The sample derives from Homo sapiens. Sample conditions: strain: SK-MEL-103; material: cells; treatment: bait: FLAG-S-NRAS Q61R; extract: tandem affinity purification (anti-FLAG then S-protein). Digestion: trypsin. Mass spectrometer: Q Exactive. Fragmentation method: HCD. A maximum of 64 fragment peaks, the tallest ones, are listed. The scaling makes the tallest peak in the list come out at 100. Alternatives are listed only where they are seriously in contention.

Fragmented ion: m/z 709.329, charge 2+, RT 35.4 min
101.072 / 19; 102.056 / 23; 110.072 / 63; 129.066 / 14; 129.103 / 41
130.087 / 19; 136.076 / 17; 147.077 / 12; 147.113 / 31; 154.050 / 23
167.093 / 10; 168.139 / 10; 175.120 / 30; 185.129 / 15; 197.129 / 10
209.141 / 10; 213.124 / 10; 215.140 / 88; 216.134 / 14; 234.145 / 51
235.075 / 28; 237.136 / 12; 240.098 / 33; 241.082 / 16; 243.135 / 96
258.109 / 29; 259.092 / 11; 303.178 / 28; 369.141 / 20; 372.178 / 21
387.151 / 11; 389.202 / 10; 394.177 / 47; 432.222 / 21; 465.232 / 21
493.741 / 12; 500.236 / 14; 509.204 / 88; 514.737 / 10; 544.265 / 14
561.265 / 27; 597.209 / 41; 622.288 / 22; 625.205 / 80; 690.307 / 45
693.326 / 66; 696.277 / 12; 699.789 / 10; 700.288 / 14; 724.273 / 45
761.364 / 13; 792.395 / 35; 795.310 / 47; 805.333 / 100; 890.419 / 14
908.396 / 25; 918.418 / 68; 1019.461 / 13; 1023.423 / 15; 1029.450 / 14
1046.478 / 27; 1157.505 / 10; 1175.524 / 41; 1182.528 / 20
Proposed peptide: LEEQLDEEEGAR
Certainty: 0.99
Calculated mass: 1416.6369 Da
Intensity explained: 42%
Backbone bonds with an ion: 9 of 11
Species: Homo sapiens
Precursor neutral mass: 1416.643 Da
Cleavage: one end was not made by the enzyme
Order not fixed by the main ion series: L1-E2, G10-A11
Peak assignments: 101.072 = imm(Q) | 102.056 = imm(E) | 175.120 = y1 | 215.140 = a2 | 240.098 = EGA-18 internal | 243.135 = b2 | 258.109 = EGA internal | 303.178 = y3 | 369.141 = EEQ-18 internal | 372.178 = b3 | 387.151 = EEQ internal | 432.222 = y4 | 500.236 = b4 | 514.737 = y9-18^2+ | 561.265 = y5 | 690.307 = y6 | 805.333 = y7 | 918.418 = y8 | 1029.450 = y9-17 | 1046.478 = y9 | 1157.505 = y10-18 | 1175.524 = y10